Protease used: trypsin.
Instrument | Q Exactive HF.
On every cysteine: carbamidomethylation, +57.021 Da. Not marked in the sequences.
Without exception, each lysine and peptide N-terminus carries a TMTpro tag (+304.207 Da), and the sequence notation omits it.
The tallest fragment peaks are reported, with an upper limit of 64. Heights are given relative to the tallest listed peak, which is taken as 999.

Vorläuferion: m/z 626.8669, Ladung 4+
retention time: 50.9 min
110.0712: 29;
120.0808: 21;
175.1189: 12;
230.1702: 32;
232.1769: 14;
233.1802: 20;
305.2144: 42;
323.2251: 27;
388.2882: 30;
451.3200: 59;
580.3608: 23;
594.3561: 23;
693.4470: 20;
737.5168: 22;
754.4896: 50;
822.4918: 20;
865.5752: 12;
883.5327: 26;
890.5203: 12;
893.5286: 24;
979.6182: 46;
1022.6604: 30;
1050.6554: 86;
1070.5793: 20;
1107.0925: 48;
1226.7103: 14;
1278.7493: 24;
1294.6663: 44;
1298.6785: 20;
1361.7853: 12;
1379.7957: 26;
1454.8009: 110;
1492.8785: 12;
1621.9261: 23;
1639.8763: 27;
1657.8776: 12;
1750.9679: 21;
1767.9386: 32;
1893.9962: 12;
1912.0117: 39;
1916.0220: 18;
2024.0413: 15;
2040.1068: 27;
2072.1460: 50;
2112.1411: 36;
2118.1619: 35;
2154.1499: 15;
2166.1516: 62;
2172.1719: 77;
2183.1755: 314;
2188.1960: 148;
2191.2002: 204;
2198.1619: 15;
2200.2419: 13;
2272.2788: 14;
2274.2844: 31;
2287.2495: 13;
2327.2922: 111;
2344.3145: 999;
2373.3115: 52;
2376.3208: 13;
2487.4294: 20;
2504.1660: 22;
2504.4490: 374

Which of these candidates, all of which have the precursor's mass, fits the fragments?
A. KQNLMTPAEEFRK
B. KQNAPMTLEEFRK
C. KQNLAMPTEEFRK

B, KQNAPMTLEEFRK. Matched b and y ion counts: 11 for A, 16 for B and 11 for C.

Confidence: high
Assigned peaks:
immonium F 120.0808
tag ion 305.2144
y1+ 451.3200
b1+ 737.5168
y3+ 754.4896
b2+ 865.5752
y4+ 883.5327
b3+ 979.6182
a4+ 1022.6604
b4+ 1050.6554
y7+ 1226.7103
b6+ 1278.7493
b7-H2O+ 1361.7853
b7+ 1379.7957
y9+ 1454.8009
b8+ 1492.8785
b9+ 1621.9261
y11+ 1639.8763
b10+ 1750.9679
y12+ 1767.9386
precursor+ 2504.4490